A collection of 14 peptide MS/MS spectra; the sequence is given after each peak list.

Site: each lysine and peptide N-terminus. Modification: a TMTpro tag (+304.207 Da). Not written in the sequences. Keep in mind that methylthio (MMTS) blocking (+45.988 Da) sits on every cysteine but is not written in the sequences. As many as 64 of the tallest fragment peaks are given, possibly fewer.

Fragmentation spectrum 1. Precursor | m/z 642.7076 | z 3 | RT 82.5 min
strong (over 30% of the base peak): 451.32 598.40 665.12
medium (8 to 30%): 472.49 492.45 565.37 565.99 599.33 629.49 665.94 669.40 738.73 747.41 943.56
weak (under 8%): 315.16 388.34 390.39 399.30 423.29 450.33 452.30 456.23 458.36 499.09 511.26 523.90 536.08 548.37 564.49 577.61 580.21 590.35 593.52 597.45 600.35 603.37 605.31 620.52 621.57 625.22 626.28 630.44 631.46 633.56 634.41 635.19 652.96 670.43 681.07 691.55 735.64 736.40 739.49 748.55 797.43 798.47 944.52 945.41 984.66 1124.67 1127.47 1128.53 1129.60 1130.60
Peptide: NTLNPVWQAFK
How sure: almost certain, 99%
Modifications: only the fixed ones
Molecular formula: C78[13C]14H142N18[15N]4O22
Calculated monoisotopic mass: 1925.1020 Da
Mass error: -0.5 ppm
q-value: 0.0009
Taxon: Homo sapiens
Measured neutral mass: 1925.101 Da
Residues the ladder does not order: N1-N4, P5-V6
Annotation: b9++ = 665.12, y2 = 598.40, y1 = 451.32, b10++ = 738.73, y2 13C = 599.33, y3 = 669.40, b7++ = 565.37, b6 = 943.56, b6++ = 472.49, b4 = 747.41, b8++ = 629.49, y5++ = 492.45, y1 13C = 452.30, b6 13C = 944.52, y4 = 797.43, y3 13C = 670.43, b4 13C = 748.55, b7 = 1129.60, y4 13C = 798.47, a3 = 605.31, y7++ = 590.35

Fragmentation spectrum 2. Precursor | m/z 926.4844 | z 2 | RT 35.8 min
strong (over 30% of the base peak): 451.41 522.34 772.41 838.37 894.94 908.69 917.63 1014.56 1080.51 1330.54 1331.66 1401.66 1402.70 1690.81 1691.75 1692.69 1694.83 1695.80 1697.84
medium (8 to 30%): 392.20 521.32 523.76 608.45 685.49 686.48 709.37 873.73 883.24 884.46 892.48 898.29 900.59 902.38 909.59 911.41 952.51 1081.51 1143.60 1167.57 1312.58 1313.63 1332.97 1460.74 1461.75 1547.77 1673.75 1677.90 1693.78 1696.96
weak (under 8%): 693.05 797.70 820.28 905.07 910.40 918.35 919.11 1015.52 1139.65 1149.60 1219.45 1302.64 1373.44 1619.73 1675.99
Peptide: SESTENQSYAK
How sure: almost certain, 99%
Modifications: only the fixed ones
Molecular formula: C66[13C]14H128N16[15N]4O29
Calculated monoisotopic mass: 1850.9507 Da
Mass error: +1.9 ppm
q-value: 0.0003
Taxon: Homo sapiens
Measured neutral mass: 1850.954 Da
Residues the ladder does not order: none
Annotation: precursor-H2O++ = 917.63, y2 = 522.34, y1 = 451.41, b5 = 838.37, b7 = 1080.51, y9 = 1331.66, b10 = 1401.66, b9 = 1330.54, y4 = 772.41, b10 13C = 1402.70, y6 = 1014.56, y3 = 685.49, b6 = 952.51, b9-H2O = 1312.58, y10 = 1460.74, b8 = 1167.57, y5 = 900.59, b2 = 521.32, b1 = 392.20, y3 13C = 686.48, y7 = 1143.60, y10 13C = 1461.75, b7 13C = 1081.51, b4 = 709.37, b3 = 608.45, a9 = 1302.64, b8-H2O = 1149.60, y6 13C = 1015.52, b5-H2O = 820.28, a8 = 1139.65

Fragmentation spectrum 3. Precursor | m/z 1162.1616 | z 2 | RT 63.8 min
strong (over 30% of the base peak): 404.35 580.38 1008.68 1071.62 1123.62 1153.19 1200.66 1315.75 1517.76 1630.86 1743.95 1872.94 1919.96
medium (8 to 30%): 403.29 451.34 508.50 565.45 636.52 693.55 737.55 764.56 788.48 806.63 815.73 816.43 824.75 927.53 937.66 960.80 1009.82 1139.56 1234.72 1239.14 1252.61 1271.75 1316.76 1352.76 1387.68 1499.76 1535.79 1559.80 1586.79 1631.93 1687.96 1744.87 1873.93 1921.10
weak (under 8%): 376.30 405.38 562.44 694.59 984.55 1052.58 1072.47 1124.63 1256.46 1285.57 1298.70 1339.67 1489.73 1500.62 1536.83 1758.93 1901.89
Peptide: KSFNDDAMLIEK
How sure: almost certain, 99%
Modifications: only the fixed ones
Molecular formula: C85[13C]21H174N18[15N]6O30S
Calculated monoisotopic mass: 2322.3075 Da
Mass error: +0.5 ppm
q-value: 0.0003
Taxon: Homo sapiens
Measured neutral mass: 2322.309 Da
Residues the ladder does not order: N4-D5
Annotation: b6 = 1315.75, y6 = 1008.68, b5 = 1200.66, b10 = 1743.95, b8 = 1517.76, y7 = 1123.62, y2 = 580.38, b11 = 1872.94, precursor-H2O++ = 1153.19, b9 = 1630.86, y11 = 1586.79, y5 = 937.66, b10 13C = 1744.87, y10 = 1499.76, y1 = 451.34, b1 = 737.55, y3 = 693.55, y4 or b2-H2O = 806.63, y4-H2O = 788.48, b6 13C = 1316.76, b2 = 824.75, b9 13C = 1631.93, y6 13C = 1009.82, y9 = 1352.76, b11 13C = 1873.93, y7 13C = 1124.63, y3 13C = 694.59, b6-NH3 = 1298.70, a8 = 1489.73, y10 13C = 1500.62

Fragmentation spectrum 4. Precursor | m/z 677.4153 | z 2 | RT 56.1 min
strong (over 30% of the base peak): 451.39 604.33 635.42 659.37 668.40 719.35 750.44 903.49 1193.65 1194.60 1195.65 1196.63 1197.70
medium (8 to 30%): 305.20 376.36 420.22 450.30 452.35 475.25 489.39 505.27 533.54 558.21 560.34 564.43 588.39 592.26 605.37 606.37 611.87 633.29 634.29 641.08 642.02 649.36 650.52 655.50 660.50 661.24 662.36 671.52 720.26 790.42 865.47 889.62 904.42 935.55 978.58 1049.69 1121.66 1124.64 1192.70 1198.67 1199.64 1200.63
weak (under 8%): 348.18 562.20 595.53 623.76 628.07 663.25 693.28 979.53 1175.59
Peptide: ALDDAIK
How sure: almost certain, 99%
Modifications: only the fixed ones
Molecular formula: C48[13C]14H106N10[15N]4O18
Calculated monoisotopic mass: 1352.8161 Da
Mass error: -0.0 ppm
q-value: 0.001
Taxon: Homo sapiens
Measured neutral mass: 1352.816 Da
Residues the ladder does not order: none
Annotation: y3 = 635.42, y1 = 451.39, b4 = 719.35, precursor-H2O++ = 668.40, b6 = 903.49, y4 = 750.44, b3 = 604.33, b2 = 489.39, y6 = 978.58, y5 = 865.47, b5 = 790.42, b6 13C = 904.42, y2 = 564.43, b3 13C = 605.37, b4 13C = 720.26, y1 13C = 452.35, y6 13C = 979.53, a1 = 348.18

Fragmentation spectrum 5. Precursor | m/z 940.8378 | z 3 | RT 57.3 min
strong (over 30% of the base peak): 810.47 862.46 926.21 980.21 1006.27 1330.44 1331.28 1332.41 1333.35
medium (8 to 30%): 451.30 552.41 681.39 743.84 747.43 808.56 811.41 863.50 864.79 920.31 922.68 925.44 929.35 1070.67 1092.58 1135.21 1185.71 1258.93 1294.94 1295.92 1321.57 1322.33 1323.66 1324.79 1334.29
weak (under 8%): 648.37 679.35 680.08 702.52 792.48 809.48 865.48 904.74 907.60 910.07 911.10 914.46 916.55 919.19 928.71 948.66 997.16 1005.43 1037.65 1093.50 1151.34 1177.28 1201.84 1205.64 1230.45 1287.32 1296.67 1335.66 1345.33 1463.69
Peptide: GGTQVDTEIEEKDEETK
How sure: almost certain, 99%
Modifications: only the fixed ones
Molecular formula: C101[13C]21H201N23[15N]6O45
Calculated monoisotopic mass: 2819.4858 Da
Mass error: +2.0 ppm
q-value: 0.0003
Taxon: Homo sapiens
Measured neutral mass: 2819.492 Da
Residues the ladder does not order: G1-G2
Annotation: b13++ = 1006.27, y11++ = 980.21, y4 = 810.47, b6 = 862.46, b15++ = 1135.21, y5 = 925.44, b14++ = 1070.67, y10++ = 929.35, y7++ = 743.84, b16++ = 1185.71, y2 = 552.41, y9++ = 864.79, y8++ = 808.56, b6 13C = 863.50, y4 13C = 811.41, b8 = 1092.58, b5 = 747.43, y1 = 451.30, y3 = 681.39, b4 = 648.37, b9 = 1205.64, y6++ = 679.35, b12++ = 948.66, b11 = 1463.69, y12++ = 1037.65, b13-H2O++ = 997.16, y15++ = 1201.84, y4-H2O = 792.48, y14++ = 1151.34, b8 13C = 1093.50

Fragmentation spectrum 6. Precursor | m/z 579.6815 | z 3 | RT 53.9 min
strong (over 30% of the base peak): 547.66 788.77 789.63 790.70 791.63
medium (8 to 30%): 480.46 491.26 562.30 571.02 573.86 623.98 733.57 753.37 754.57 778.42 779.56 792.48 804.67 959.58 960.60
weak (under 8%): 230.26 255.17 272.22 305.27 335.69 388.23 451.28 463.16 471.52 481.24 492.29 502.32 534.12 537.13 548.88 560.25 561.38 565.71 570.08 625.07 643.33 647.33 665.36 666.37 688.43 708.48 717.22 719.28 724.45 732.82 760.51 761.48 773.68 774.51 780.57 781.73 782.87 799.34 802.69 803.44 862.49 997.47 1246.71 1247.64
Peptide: WSSIPASKPR
How sure: almost certain, 99%
Modifications: only the fixed ones
Molecular formula: C67[13C]14H131N17[15N]4O20
Calculated monoisotopic mass: 1736.0230 Da
Mass error: -0.2 ppm
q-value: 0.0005
Taxon: Homo sapiens
Measured neutral mass: 1736.023 Da
Residues the ladder does not order: A6-K8, P9-R10
Annotation: y6 = 959.58, b8++ = 733.57, y6++ = 480.46, precursor-H2O+++ = 573.86, y6 13C = 960.60, y9++ = 623.98, b4 = 778.42, b1 = 491.26, b3 = 665.36, b4-H2O = 760.51, y2 = 272.22, y7++ = 537.13, b3-H2O = 647.33, y9 = 1246.71, b8-H2O++ = 724.45, y2-NH3 = 255.17, b2-H2O = 560.25, b4-H2O 13C = 761.48, b1 13C = 492.29, y5 = 862.49, b3 13C = 666.37, y9 13C = 1247.64

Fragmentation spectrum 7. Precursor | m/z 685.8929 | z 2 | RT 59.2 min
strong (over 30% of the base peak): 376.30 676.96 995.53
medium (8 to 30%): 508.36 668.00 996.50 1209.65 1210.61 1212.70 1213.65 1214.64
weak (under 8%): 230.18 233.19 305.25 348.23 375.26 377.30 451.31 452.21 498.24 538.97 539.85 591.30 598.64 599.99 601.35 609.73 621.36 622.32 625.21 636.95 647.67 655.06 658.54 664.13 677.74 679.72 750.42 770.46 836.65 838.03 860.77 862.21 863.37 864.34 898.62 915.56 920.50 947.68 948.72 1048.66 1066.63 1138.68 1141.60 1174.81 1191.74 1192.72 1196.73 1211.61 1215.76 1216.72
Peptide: APQCLGK
How sure: almost certain, 99%
Modifications: only the fixed ones
Molecular formula: C47[13C]14H105N11[15N]4O15S2
Calculated monoisotopic mass: 1369.7707 Da
Mass error: +0.4 ppm
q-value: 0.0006
Taxon: Homo sapiens
Measured neutral mass: 1369.771 Da
Residues the ladder does not order: P2-Q3
Annotation: precursor-H2O++ = 676.96, y6 = 995.53, b1 = 376.30, y6 13C = 996.50, y2 = 508.36, b5 = 863.37, a1 = 348.23, y4 = 770.46, y1 = 451.31, y3 = 621.36, b4 = 750.42, y6++ = 498.24, b3 = 601.35, b6 = 920.50, b1 13C = 377.30, b5 13C = 864.34, y1 13C = 452.21

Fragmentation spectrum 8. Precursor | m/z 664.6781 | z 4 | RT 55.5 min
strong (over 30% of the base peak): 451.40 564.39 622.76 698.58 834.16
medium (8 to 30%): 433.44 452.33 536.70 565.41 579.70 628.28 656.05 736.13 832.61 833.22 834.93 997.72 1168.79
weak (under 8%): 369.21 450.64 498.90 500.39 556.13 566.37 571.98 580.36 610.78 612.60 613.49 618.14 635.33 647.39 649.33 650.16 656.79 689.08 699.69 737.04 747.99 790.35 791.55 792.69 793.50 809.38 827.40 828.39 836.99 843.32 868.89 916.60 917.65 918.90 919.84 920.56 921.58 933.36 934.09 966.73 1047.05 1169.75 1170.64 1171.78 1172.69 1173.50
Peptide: KQKPVLEEQVIK
How sure: highly likely, 95%
Modifications: only the fixed ones
Molecular formula: C97[13C]28H215N21[15N]8O31
Calculated monoisotopic mass: 2654.6841 Da
Mass error: -0.3 ppm
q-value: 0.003
Taxon: Homo sapiens
Measured neutral mass: 2654.683 Da
Residues the ladder does not order: K1-L6, Q9-V10
Annotation: y2 = 564.39, b8+++ = 622.76, y1 = 451.40, b7+++ = 579.70, b11+++ = 736.13, b6+++ = 536.70, y2 13C = 565.41, y1 13C = 452.33, b2++ or y1-H2O = 433.44, y4 = 791.55, y5 = 920.56, y4 13C = 792.69

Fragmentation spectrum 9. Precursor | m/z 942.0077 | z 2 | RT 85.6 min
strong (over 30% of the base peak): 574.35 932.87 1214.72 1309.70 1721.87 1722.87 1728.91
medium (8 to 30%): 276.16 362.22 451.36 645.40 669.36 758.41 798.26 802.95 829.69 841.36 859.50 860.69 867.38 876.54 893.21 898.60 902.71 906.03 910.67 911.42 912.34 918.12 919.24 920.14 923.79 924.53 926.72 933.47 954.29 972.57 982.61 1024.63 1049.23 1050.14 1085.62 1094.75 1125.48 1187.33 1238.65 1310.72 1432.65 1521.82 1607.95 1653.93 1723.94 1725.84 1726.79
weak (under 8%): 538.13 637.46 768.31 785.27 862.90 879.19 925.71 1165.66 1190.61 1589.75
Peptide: GPDALTLLEYTETR
How sure: almost certain, 99%
Modifications: only the fixed ones
Molecular formula: C77[13C]7H136N18[15N]2O28
Calculated monoisotopic mass: 1882.0008 Da
Mass error: -0.0 ppm
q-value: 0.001
Taxon: Homo sapiens
Measured neutral mass: 1882.001 Da
Residues the ladder does not order: P2-D3, Y10-E12, T13-R14
Annotation: y11 = 1309.70, b3 = 574.35, precursor-H2O++ = 932.87, b9 = 1214.72, y5 = 669.36, y13 = 1521.82, y9 = 1125.48, y7 = 911.42, b5 = 758.41, b7 = 972.57, y10 = 1238.65, b1 = 362.22, b12 = 1607.95, b8 = 1085.62, y11 13C = 1310.72, b6 = 859.50, b4 = 645.40, y6 = 798.26, y2 = 276.16, y8 = 1024.63, y7 13C = 912.34, b12-H2O = 1589.75

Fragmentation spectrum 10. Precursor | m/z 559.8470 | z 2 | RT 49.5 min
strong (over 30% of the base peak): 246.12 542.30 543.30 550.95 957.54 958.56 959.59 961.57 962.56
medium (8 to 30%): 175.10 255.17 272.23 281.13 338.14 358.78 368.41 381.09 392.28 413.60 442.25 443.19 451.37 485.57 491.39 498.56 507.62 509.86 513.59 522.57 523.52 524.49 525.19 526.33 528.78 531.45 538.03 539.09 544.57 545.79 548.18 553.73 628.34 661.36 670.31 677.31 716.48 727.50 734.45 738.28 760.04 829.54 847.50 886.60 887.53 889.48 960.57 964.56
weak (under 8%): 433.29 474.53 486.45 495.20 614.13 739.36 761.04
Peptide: SVAATIPR
How sure: almost certain, 99%
Modifications: only the fixed ones
Molecular formula: C43[13C]7H88N12[15N]2O14
Calculated monoisotopic mass: 1117.6780 Da
Mass error: +1.3 ppm
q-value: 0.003
Taxon: Homo sapiens
Measured neutral mass: 1117.679 Da
Residues the ladder does not order: A3-T5
Annotation: precursor-H2O++ = 550.95, b6 = 847.50, b5-H2O = 716.48, y2-NH3 = 255.17, y7 = 727.50, b6-H2O = 829.54, b5 = 734.45, b1 = 392.28, b2 = 491.39, y6 = 628.34, y2 = 272.23, y1 = 175.10

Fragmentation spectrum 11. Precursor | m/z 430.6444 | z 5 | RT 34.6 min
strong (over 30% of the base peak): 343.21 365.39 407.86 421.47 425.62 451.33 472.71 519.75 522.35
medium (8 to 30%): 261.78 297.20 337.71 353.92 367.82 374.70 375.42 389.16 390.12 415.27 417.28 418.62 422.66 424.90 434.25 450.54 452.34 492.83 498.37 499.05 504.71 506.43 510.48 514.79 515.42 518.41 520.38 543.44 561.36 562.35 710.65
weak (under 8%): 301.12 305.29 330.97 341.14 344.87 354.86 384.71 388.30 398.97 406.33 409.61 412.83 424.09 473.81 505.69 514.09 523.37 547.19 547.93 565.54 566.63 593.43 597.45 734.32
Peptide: EYHHLHQAVHAAK
How sure: almost certain, 99%
Modifications: only the fixed ones
Molecular formula: C85[13C]14H151N25[15N]4O24
Calculated monoisotopic mass: 2148.1838 Da
Mass error: +0.9 ppm
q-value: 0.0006
Taxon: Homo sapiens
Measured neutral mass: 2148.186 Da
Residues the ladder does not order: H4-L5, Q7-V9
Annotation: b10+++ = 519.75, y1 = 451.33, y10+++ = 472.71, y2 = 522.35, b6++ = 561.36, b9++ = 710.65, y7++ = 514.79, b1 = 434.25, b3++ = 367.82, b5++ = 492.83, y1 13C = 452.34, y2++ = 261.78, b2 = 597.45, y2 13C = 523.37, y3 = 593.43, b3 = 734.32

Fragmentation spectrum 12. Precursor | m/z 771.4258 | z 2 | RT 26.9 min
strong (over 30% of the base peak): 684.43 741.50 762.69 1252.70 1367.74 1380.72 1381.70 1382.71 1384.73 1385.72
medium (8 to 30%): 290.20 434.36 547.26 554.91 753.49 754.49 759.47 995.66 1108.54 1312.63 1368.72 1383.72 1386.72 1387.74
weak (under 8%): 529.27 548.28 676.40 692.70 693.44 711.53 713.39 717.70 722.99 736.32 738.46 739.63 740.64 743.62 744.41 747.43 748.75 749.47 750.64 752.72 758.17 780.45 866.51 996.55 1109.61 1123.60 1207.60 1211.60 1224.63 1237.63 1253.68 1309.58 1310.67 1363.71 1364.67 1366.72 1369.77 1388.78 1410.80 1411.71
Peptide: EKEQEDR
How sure: almost certain, 98%
Modifications: only the fixed ones
Molecular formula: C52[13C]14H110N14[15N]4O23
Calculated monoisotopic mass: 1540.8342 Da
Mass error: +1.8 ppm
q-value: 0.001
Taxon: Homo sapiens
Measured neutral mass: 1540.837 Da
Residues the ladder does not order: none
Annotation: precursor-H2O++ = 762.69, b6 = 1367.74, b5 = 1252.70, b6++ = 684.43, b3 = 995.66, y4 = 547.26, b6 13C = 1368.72, y6++ = 554.91, y2 = 290.20, y6 = 1108.54, b1 = 434.36, y5 = 676.40, b3 13C = 996.55, b5 13C = 1253.68, b2 = 866.51, y6 13C = 1109.61, b4 = 1123.60, y4-H2O = 529.27, y4 13C = 548.28

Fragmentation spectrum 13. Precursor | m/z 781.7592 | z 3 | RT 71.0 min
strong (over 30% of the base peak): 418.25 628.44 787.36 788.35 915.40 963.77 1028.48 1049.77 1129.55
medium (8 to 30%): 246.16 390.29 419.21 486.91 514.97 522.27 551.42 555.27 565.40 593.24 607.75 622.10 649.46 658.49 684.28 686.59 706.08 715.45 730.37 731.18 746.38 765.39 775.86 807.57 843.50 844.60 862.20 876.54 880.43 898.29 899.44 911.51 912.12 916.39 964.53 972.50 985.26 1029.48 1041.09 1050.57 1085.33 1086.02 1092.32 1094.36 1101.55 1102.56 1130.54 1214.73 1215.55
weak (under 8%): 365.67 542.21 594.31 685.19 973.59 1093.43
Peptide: IPLSQEEITLQGHAFEAR
How sure: almost certain, 99%
Modifications: only the fixed ones
Molecular formula: C98[13C]7H168N26[15N]2O32
Calculated monoisotopic mass: 2342.2555 Da
Mass error: +0.1 ppm
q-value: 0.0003
Taxon: Homo sapiens
Measured neutral mass: 2342.256 Da
Residues the ladder does not order: P2-L3
Annotation: b1 = 418.25, b16++ = 1049.77, y7 = 787.36, y8 = 915.40, y10 = 1129.55, y7 13C = 788.35, b3 = 628.44, y17++ = 963.77, y9 = 1028.48, b9-H2O++ = 649.46, b7 = 1101.55, y10 13C = 1130.54, b9++ = 658.49, y8 13C = 916.39, b15++ = 985.26, y6 = 730.37, b5 = 843.50, y9 13C = 1029.48, b1 13C = 419.21, y10++ = 565.40, b17++ = 1085.33, y5 = 593.24, b8 = 1214.73, y4 = 522.27, precursor-H2O+++ = 775.86, b12++ = 807.57, y2 = 246.16, b6 = 972.50, b4 = 715.45, y11++ = 622.10, b7 13C = 1102.56, a1 = 390.29, b8 13C = 1215.55, b10-H2O++ = 706.08, y12++ = 686.59, y9++ = 514.97, b5 13C = 844.60, b14++ = 911.51, y6 13C = 731.18, y5 13C = 594.31, y6++ = 365.67, b6 13C = 973.59

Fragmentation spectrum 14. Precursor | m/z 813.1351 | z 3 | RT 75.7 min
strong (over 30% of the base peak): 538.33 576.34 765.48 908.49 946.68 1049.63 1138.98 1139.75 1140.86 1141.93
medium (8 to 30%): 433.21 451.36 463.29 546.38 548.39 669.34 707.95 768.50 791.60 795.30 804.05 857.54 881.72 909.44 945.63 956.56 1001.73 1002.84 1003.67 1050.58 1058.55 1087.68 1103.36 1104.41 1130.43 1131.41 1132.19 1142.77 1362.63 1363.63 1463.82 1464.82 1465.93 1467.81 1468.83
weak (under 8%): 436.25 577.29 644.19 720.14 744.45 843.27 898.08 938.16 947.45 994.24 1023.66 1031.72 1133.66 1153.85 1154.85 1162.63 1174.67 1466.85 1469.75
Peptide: QLPKPNQDTMQILFR
How sure: almost certain, 99%
Modifications: only the fixed ones
Molecular formula: C97[13C]14H183N25[15N]4O29S
Calculated monoisotopic mass: 2436.3808 Da
Mass error: +1.1 ppm
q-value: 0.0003
Taxon: Homo sapiens
Measured neutral mass: 2436.383 Da
Residues the ladder does not order: P5-N6, T9-M10, I12-F14
Annotation: b13-H2O++ = 1049.63, y13++ = 946.68, b4++ = 538.33, y9++ = 576.34, y7 = 908.49, b8++ = 765.48, y11 = 1362.63, b1 = 433.21, y14+++ = 669.34, b2 = 546.38, b11++ = 945.63, y11 13C = 1363.63, b13++ or b4-NH3 = 1058.55, y7 13C = 909.44, b14++ = 1132.19, b7++ = 707.95, y4 = 548.39, b10++ = 881.72, y9-H2O = 1133.66, b5-H2O = 1154.85, y8 = 1023.66, b6++ = 644.19, y12++ = 898.08

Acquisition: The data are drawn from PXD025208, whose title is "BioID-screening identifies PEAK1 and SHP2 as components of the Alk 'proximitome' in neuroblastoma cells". The sample originates from Homo sapiens. The protease used was trypsin. Acquisition: CID on Orbitrap Fusion Lumos. MS2 resolution: low (0.5 m/z tolerance).